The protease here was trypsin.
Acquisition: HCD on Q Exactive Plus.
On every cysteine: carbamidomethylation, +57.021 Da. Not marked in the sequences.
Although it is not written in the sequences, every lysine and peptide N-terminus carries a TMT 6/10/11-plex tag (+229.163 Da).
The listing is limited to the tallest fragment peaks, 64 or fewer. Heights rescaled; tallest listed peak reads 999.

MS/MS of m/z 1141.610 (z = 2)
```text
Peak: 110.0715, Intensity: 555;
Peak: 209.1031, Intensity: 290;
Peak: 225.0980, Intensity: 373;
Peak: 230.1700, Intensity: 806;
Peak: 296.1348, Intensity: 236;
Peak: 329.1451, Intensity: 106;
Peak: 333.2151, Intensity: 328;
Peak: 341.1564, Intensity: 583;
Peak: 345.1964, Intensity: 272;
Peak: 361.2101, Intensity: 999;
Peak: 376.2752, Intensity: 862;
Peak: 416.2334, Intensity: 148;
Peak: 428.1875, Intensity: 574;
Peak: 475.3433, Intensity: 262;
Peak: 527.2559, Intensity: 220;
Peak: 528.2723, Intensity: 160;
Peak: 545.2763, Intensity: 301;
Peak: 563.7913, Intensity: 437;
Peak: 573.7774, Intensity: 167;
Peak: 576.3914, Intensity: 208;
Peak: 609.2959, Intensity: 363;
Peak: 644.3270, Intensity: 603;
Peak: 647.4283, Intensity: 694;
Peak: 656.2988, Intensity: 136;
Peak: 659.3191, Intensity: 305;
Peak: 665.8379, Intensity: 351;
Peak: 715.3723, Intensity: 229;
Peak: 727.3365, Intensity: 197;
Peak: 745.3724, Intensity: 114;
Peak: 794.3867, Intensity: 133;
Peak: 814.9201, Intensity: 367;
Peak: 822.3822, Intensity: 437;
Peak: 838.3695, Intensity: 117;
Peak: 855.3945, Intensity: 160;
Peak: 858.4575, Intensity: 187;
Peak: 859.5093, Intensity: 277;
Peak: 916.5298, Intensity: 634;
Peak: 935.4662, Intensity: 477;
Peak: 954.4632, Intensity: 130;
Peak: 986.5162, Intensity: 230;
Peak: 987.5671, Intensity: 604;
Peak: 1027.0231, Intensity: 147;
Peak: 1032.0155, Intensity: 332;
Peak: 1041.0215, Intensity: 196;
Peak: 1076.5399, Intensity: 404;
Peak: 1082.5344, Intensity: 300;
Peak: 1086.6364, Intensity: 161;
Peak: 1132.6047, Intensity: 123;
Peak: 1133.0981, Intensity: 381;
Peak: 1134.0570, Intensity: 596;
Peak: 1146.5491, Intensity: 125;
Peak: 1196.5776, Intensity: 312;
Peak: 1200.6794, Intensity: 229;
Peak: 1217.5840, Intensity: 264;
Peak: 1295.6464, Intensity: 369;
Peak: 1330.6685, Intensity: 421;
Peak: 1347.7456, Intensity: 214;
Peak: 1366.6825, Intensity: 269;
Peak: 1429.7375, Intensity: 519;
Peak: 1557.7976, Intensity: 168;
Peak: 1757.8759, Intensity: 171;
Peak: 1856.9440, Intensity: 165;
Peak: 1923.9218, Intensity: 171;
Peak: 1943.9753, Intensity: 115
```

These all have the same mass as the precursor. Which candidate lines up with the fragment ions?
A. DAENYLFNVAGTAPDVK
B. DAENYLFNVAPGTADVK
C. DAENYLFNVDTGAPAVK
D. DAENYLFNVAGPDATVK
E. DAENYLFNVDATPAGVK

DAENYLFNVAGPDATVK, listed as D. Matching b and y ions: 18 for A, 17 for B, 15 for C, 20 for D and 15 for E.

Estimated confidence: 99%
Peaks accounted for:
376.2752	y1
230.1700	intact tag
647.4283	y4
916.5298	y7
987.5671	y8
935.4662	b6
822.3822	b5
1133.0981	precursor-17^2+
1295.6464	b9
1196.5776	b8
659.3191	b4
545.2763	b3
1082.5344	b7
859.5093	y6
345.1964	b1
1366.6825	b10
475.3433	y2
1200.6794	y10
1347.7456	y11
576.3914	y3
1086.6364	y9
416.2334	b2
794.3867	a5
1132.6047	precursor-18^2+